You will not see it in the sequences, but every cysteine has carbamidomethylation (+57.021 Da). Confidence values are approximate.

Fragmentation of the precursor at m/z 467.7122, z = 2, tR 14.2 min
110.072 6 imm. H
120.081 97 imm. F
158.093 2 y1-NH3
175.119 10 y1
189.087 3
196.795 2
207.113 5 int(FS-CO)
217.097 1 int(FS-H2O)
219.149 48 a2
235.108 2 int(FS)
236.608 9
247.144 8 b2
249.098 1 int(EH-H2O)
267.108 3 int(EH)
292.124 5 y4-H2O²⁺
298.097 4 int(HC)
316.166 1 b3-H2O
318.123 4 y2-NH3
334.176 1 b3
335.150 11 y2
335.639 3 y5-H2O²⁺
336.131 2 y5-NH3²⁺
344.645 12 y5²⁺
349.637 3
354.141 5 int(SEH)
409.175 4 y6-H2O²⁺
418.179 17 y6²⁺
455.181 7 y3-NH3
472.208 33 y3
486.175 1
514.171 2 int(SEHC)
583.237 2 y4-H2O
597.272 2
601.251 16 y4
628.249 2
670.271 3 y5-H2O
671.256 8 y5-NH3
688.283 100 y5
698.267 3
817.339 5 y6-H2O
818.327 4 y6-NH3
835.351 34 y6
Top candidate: VFSEHCR (confidence 0.99)
Modifications: only the fixed ones
Formula: C39H59N13O12S
Theoretical neutral mass: 933.4127 Da
Precursor mass error: -3.0 ppm
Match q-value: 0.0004
Protein match: Mucin-5B (MUC5B, Q9HC84)
Protein positions: 102-108
Taxon: Homo sapiens
Precursor neutral mass: 933.410 Da
Order not shown by the fragments: none

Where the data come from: The sample is from Homo sapiens. Experimental condition: material: sputum. Protein digestion was performed with trypsin. The mass spectrometer used for acquisition was Q Exactive HF.